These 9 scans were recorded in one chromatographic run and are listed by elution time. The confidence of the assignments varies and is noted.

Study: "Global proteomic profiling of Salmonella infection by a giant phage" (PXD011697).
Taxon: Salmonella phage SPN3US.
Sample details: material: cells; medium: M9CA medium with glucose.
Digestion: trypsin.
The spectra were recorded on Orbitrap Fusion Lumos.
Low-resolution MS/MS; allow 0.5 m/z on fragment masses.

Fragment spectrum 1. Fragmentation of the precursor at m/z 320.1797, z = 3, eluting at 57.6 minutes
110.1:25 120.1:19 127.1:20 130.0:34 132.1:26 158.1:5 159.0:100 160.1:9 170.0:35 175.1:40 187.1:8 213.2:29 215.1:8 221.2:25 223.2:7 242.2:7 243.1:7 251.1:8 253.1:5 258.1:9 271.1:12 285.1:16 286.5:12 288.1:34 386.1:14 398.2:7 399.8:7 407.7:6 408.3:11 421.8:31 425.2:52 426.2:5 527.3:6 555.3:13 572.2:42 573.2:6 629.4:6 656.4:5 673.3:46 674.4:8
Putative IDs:
* VWTFHLR [0.90]
Formula: C47H67N13O9 | Bond coverage: 5 of 6
What each peak is:
110.1 25 imm(H)
120.1 19 imm(F)
127.1 20 ?
130.0 34 ?
132.1 26 ?
158.1 5 y1-NH3
159.0 100 imm(W)
160.1 9 ?
170.0 35 ?
175.1 40 y1
187.1 8 ?
213.2 29 y3++
215.1 8 ?
221.2 25 ?
223.2 7 ?
242.2 7 ?
243.1 7 ?
251.1 8 ?
253.1 5 ?
258.1 9 a2
271.1 12 y2-NH3
285.1 16 ?
286.5 12 y4++
288.1 34 y2
386.1 14 ?
398.2 7 ?
399.8 7 ?
407.7 6 ?
408.3 11 ?
421.8 31 ?
425.2 52 y3
426.2 5 y3 isotope
527.3 6 ?
555.3 13 ?
572.2 42 y4
573.2 6 y4 isotope
629.4 6 ?
656.4 5 y5-NH3
673.3 46 y5
674.4 8 y5 isotope

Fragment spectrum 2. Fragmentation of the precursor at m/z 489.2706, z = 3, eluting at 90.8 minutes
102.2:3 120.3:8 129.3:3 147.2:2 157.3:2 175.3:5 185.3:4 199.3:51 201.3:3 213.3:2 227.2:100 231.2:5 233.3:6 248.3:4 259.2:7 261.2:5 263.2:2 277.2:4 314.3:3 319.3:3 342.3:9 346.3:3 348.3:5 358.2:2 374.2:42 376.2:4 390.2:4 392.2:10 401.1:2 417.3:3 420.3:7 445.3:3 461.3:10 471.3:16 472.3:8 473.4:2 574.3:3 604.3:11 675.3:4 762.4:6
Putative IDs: unknown

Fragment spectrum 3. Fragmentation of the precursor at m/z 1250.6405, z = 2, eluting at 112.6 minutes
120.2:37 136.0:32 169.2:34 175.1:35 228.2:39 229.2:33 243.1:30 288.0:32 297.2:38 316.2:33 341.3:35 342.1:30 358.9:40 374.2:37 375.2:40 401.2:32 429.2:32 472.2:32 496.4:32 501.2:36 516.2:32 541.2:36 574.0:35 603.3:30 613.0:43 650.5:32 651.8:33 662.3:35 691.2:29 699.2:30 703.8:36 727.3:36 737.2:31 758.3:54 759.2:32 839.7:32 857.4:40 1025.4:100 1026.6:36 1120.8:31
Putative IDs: no reliable match

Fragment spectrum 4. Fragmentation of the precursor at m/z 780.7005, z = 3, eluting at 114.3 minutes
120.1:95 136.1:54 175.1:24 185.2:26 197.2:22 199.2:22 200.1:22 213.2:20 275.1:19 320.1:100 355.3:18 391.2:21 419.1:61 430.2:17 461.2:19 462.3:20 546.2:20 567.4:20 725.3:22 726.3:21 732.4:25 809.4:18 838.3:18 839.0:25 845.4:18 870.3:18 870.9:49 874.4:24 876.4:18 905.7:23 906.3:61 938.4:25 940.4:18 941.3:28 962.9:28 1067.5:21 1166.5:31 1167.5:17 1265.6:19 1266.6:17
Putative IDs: no peptide assigned

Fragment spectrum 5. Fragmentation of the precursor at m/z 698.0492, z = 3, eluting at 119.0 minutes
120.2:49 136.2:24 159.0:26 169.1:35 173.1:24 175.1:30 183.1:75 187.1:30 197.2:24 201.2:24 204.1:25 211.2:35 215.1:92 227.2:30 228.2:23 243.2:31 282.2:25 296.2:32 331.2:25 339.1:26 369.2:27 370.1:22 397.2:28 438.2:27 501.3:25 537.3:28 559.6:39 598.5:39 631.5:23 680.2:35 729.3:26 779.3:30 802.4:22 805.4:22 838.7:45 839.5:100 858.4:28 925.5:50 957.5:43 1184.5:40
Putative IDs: unidentified

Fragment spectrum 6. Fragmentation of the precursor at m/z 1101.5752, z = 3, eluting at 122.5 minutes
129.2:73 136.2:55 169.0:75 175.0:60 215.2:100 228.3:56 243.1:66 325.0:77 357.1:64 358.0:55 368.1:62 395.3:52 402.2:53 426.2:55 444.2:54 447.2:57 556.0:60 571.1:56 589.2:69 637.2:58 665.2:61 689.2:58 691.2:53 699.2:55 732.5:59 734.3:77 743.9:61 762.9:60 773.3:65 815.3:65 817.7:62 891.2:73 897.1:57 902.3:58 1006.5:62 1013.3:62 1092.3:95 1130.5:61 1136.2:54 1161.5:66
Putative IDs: none found

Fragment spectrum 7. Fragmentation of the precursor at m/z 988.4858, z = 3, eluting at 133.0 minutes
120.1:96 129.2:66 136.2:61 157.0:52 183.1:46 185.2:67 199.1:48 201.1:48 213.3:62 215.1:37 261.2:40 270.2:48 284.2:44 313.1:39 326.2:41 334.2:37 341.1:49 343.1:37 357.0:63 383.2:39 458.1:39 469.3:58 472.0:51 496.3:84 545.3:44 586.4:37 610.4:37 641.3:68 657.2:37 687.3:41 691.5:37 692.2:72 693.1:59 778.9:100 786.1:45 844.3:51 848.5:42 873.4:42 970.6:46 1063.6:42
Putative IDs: unknown

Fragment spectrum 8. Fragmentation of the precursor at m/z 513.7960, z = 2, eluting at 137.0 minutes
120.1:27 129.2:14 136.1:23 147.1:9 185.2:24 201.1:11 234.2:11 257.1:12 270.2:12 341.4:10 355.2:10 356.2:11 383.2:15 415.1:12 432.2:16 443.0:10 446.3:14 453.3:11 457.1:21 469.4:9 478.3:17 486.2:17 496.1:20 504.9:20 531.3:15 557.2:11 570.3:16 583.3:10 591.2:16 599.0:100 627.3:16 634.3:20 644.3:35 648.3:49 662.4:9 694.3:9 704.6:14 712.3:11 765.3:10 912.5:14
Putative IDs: not identified

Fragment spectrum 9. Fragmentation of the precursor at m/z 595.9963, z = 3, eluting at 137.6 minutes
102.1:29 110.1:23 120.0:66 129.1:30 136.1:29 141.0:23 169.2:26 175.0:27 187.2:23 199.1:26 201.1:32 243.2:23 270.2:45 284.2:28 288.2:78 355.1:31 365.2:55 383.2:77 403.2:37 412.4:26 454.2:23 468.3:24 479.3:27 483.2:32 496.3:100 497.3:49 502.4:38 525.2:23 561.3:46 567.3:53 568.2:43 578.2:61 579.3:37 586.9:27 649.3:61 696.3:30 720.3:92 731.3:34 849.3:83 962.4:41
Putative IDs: no peptide assigned